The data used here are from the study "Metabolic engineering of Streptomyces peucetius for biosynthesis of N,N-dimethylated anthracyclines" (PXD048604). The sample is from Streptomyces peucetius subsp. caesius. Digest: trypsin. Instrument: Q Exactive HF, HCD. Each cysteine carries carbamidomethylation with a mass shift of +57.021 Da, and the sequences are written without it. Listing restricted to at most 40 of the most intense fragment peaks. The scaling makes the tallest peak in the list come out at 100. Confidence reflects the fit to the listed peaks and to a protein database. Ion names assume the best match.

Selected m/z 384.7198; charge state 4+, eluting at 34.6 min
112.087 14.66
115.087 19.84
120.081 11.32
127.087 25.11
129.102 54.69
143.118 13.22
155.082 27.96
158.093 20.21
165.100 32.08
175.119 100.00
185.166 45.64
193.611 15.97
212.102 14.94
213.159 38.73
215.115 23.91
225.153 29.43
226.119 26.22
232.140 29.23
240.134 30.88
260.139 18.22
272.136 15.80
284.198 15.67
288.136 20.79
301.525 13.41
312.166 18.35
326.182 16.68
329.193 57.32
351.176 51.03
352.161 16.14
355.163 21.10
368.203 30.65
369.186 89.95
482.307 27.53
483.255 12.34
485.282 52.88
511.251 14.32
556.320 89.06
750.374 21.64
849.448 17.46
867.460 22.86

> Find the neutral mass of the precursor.
With 1.00728 as the proton mass, (m/z − 1.00728) × 4 = 1534.850 Da.

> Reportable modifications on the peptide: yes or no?
Negative.

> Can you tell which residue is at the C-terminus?
R, that is, arginine.

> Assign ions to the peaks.
- y1, 175.119
- y2, 232.140
- y3, 329.193
- y3(2+), 165.100
- y4(2+), 193.611
- y5, 485.282
- y6, 556.320
- b4, 483.255
- b8, 867.460
- y1-17, 158.093
- y2-17, 215.115
- y3-17, 312.166
- y4-18, 368.203
- y4-17, 369.186
- b2-18, 240.134
- b7-18, 750.374
- b8-18, 849.448
- internal GP-28, 127.087
- internal GP, 155.082
- internal VL-28, 185.166
- internal GPG, 212.102
- internal VL, 213.159
- internal PQ, 226.119
- internal VLA, 284.198
- internal PQE, 355.163
- internal PQEGV, 511.251
- imm R-17, 112.087

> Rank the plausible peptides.
EKPQEGVVLAVGPGR
Probability correct: 99%